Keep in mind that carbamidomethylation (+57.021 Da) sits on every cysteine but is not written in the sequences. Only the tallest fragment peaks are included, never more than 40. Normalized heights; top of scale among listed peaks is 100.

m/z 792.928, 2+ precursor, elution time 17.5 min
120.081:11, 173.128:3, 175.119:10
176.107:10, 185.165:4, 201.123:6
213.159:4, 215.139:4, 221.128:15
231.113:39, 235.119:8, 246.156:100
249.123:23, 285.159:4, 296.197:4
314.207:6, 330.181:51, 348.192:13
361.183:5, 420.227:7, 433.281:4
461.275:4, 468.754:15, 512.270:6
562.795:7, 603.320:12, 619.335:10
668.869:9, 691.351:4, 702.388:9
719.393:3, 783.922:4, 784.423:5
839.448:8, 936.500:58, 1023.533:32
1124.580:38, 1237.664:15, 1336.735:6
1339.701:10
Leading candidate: FTVLTSPHVNKDAR
Match probability: 99%
Alternative assignments: nothing close
Modifications: none
Elemental formula: C70H113N21O21
Calculated monoisotopic mass: 1583.8420 Da
Intensity explained: 98%
Cleavages seen: 12 of 13
Source protein: Small ribosomal subunit protein uS10 (rpsJ, B6EPS4)
Protein positions: 49-62
Order not fixed by the main ion series: N10-K11
Fragment matches: y2 (246.156), y8 (936.500), b3-H2O (330.181), b2-H2O (231.113), y10 (1124.580), y9 (1023.533), b2 (249.123), y11 (1237.664), y8++ (468.754), a2 (221.128), b3 (348.192), y5 (603.320), F immonium (120.081), y11++ (619.335), y1 (175.119), b12 (1339.701), y12++ (668.869), y6 (702.388), int PH (235.119), y7 (839.448), y10++ (562.795), y7++ (420.227), int TV (201.123), int TVL (314.207), y9++ (512.270), y12 (1336.735), y3 (361.183), precursor-H2O++ iso1 (784.423), int VL (213.159), int TVL-H2O (296.197), int PHVNKD (691.351), int LT (215.139), a4 (433.281), precursor-H2O++ (783.922), b4 (461.275), int VL-CO (185.165), int TV-CO (173.128), y13++ (719.393)

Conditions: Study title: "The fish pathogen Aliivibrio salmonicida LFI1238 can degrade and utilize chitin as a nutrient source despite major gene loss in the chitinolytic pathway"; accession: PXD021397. The sample material stems from Aliivibrio salmonicida LFI1238. Sample details: strain: LFI1238; medium: minimal medium with 1% beta-chitin as sole carbon source; time: mid-exponential phase. The digesting enzyme was trypsin. Instrument = Q Exactive; fragmentation = HCD.